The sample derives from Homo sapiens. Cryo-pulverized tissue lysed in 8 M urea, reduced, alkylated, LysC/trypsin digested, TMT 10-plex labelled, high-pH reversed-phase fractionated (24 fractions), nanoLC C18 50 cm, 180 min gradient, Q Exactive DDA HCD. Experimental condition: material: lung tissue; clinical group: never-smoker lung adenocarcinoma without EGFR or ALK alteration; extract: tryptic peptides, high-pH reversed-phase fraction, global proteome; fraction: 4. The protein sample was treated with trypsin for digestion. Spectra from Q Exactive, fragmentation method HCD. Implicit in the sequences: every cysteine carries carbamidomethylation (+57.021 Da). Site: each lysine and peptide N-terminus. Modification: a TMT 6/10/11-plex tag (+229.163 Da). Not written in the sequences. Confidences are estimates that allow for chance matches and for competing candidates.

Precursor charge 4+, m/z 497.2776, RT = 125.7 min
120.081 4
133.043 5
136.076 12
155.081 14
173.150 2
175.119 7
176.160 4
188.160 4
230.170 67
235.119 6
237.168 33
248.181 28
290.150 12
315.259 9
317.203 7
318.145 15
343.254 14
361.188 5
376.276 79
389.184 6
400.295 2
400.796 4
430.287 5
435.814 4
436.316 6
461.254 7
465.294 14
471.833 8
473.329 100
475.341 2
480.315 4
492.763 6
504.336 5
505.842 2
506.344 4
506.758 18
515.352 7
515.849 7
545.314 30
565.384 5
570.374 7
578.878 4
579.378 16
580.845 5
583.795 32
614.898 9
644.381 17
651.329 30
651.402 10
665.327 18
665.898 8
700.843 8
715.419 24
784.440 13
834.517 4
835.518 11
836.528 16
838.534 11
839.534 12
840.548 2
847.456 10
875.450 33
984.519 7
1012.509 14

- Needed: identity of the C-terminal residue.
  K = lysine.

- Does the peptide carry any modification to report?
  Negative.

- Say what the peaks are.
  376.276 -> y(1)+ | 473.329 -> y(2)+ | 237.168 -> y(2)++ | 317.203 -> b(1)+ | 430.287 -> b(2)+ | 545.314 -> b(3)+ | 644.381 -> b(4)+ | 715.419 -> b(5)+ | 875.450 -> b(6)+ | 1012.509 -> b(7)+ | 506.758 -> b(7)++ | 583.795 -> b(9)++ | 665.327 -> b(10)++ | 700.843 -> b(11)++ | 847.456 -> a(6)+ | 984.519 -> a(7)+ | 155.081 -> PG internal | 235.119 -> HP internal | 318.145 -> PGY internal | 389.184 -> PGYA internal | 133.043 -> C(cam) immonium | 136.076 -> Y immonium | 230.170 -> whole tag

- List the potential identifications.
  SIDVACHPGYALPK
Conf.: almost certain